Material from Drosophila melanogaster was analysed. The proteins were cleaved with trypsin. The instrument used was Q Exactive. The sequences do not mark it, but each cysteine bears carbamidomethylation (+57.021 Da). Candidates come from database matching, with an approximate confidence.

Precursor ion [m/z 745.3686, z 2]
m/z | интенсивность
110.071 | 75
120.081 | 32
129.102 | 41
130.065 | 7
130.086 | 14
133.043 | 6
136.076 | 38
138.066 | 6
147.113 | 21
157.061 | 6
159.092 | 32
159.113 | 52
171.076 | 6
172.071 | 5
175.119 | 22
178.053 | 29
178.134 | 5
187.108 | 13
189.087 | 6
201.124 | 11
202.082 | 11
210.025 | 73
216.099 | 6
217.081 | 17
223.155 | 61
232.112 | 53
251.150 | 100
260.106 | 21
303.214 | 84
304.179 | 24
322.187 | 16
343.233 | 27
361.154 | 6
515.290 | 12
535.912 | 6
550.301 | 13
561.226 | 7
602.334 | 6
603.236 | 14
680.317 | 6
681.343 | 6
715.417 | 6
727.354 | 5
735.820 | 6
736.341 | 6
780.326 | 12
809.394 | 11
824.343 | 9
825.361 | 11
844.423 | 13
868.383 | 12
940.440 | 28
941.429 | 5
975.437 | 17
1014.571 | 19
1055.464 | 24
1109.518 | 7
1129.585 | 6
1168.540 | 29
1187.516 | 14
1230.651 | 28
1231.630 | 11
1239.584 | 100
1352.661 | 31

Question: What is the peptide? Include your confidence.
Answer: HLALDMYMPDKR
ID confidence: confident, 99%

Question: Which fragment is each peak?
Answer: 175.119 -> y1 +R, 303.214 -> y2 +K, 515.290 -> y4 +PD, 809.394 -> y6 +YM, 940.440 -> y7 +M, 1055.464 -> y8 +D, 1168.540 -> y9 +L, 1239.584 -> y10 +A, 1352.661 -> y11 +L, 251.150 -> b2 +HL, 322.187 -> b3 +A, 550.301 -> b5 +LD, 681.343 -> b6 +M, 975.437 -> b8 +YM, 1187.516 -> b10 +PD, 304.179 -> b3-H2O, 223.155 -> a2, 110.071 -> H immonium, 136.076 -> Y immonium

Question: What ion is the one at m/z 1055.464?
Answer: The identity of the m/z 1055.464 peak is y8: the last 8 residues (DMYMPDKR), charge 1+.

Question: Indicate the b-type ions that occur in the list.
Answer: b2, b3, b5, b6, b8 and b10.